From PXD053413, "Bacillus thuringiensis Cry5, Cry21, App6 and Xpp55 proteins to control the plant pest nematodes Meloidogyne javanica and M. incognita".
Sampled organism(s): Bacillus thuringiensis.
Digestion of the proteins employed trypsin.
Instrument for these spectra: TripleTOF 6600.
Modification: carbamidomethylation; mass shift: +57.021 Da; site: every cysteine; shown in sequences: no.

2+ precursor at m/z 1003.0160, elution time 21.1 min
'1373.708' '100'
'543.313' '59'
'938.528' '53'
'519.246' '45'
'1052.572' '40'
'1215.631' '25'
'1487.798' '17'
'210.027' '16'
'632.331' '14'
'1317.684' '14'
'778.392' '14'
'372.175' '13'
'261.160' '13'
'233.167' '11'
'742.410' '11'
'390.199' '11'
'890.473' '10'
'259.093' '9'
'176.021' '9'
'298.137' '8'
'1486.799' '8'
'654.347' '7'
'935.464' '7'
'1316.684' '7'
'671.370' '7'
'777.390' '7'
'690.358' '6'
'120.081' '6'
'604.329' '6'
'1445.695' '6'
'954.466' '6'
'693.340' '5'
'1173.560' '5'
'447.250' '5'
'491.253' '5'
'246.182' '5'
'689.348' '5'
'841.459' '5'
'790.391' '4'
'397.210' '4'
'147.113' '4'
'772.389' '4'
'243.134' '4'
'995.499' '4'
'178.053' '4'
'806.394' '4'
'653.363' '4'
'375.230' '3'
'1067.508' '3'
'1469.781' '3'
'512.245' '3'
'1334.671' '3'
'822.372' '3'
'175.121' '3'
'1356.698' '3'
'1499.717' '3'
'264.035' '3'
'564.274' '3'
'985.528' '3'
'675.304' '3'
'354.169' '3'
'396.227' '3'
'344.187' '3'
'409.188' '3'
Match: FIEEIGTYNPVAQPAEVK (near certain)
Intensity explained: 75% | Bond coverage: 14 of 17 | Protein: Small ribosomal subunit protein bS16 (rpsP, Q6HEX1) | Residues: 33-50 | Taxon: Bacillus thuringiensis | Observed mass: 2004.017 Da
Fragment assignments:
120.081 Imm-F
147.113 y1
233.167 a2
243.134 internal IE
246.182 y2
259.093 internal EE
261.160 b2
354.169 internal IEE-H2O
372.175 internal IEE
375.230 y3
390.199 b3
396.227 internal PVAQ
397.210 internal PAEV
491.253 a4
519.246 b4
543.313 y5
632.331 b5
653.363 y6-H2O
654.347 y6-NH3
671.370 y6
689.348 b6
742.410 y7
772.389 b7-H2O
790.391 b7
935.464 b8-H2O
938.528 y9
1052.572 y10
1067.508 b9
1215.631 y11
1316.684 y12
1334.671 b12
1356.698 y13-NH3
1373.708 y13
1445.695 b13-NH3
1469.781 y14-NH3
1486.799 y14